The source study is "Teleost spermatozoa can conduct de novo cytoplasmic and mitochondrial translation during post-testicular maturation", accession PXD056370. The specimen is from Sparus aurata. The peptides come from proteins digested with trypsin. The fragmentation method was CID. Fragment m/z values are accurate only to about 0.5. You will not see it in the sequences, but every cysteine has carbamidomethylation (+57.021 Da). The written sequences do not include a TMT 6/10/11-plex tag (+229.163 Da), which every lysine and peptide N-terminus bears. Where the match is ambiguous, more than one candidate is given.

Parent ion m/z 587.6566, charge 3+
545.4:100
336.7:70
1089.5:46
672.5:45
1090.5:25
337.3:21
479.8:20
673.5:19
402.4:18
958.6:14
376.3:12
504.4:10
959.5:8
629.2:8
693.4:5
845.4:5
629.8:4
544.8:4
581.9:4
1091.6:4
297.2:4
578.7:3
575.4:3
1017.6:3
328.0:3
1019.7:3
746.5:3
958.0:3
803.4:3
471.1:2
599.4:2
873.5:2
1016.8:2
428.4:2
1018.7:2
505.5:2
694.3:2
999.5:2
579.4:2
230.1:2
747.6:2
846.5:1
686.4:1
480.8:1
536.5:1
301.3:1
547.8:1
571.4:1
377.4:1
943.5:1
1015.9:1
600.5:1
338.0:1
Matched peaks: y1 +K at 376.3 | y2 +Q at 504.4 | y3 +A at 575.4 | y4 +P at 672.5 | y4++ at 336.7 | y5 +M at 803.4 | y5++ at 402.4 | b6 at 845.4 | b7 +I at 958.6 | b7++ at 479.8 | b8 +M at 1089.5 | b8++ at 545.4 | b11++ +PAQ at 693.4 | precursor-H2O+++ at 581.9 | y1 M+1 at 377.4 | y2 M+1 at 505.5 | y4 M+1 at 673.5 | b6 M+1 at 846.5 | b7 M+1 at 959.5 | b8 M+1 at 1090.5
Candidate: GQSIDDIMPAQK (almost certain, 99%)
Modified residues: only the fixed ones
Calculated monoisotopic mass: 1759.9544 Da
Share of listed intensity explained: 81%
Bonds covered: 6 of 11
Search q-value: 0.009
Protein: creatine kinase (CKB, A0A671XBF3)
Taxon: Sparus aurata
Measured neutral mass: 1759.948 Da
Residues the ladder does not order: G1-D6